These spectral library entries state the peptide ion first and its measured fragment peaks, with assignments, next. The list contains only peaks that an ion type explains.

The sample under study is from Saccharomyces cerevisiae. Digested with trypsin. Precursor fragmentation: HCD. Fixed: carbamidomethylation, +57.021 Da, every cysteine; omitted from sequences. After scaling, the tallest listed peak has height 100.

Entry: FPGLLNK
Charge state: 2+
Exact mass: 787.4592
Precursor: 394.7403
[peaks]
84.081=14% = imm(K-NH3)
86.097=100% = imm(L/I)
87.056=3% = imm(N)
120.082=27% = imm(F)
129.103=20% = y1-H2O+
130.087=14% = y1-NH3+
147.114=20% = y1+
261.158=5% = y2+
268.168=6% = PGL internal
321.206=12% = y6++
374.244=3% = y3+
544.351=6% = y5+
641.404=4% = y6+
Confidence: 98%